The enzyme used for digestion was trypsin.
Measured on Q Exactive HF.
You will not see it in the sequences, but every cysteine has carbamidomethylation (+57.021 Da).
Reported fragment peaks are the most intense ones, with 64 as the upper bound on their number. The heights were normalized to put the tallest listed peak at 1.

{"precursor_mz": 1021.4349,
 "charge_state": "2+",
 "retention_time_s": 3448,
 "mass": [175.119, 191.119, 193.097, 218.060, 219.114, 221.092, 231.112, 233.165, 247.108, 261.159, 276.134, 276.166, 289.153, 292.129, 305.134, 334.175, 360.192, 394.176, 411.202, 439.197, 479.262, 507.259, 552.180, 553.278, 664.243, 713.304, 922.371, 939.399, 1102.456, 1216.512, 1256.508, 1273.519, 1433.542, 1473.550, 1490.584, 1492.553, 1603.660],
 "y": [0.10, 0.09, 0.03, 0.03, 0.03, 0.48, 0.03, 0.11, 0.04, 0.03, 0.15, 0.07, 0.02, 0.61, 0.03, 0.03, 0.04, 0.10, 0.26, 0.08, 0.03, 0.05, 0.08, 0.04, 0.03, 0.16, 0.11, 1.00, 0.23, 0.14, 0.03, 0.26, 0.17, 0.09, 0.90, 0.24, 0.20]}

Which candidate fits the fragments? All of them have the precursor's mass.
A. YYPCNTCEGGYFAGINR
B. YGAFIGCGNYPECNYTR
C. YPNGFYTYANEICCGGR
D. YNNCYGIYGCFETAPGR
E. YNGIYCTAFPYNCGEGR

Candidate B. Matched b and y ions per candidate: 1 for A, 13 for B, 1 for C, 2 for D and 1 for E.

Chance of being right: 99%
Assignments: 175.119 = y1 | 191.119 = int(AF-28) | 193.097 = a2 | 218.060 = int(GC) | 219.114 = int(AF) | 221.092 = b2 | 233.165 = int(FI-28) | 261.159 = int(FI) | 276.134 = int(GAF) | 276.166 = y2 | 292.129 = b3 | 411.202 = a4 | 439.197 = b4 | 553.278 = y4 | 664.243 = int(PECNY) | 713.304 = y5 | 922.371 = b9-18 | 939.399 = y7 | 1102.456 = y8 | 1216.512 = y9 | 1256.508 = y10-17 | 1273.519 = y10 | 1433.542 = y11 | 1473.550 = y12-17 | 1490.584 = y12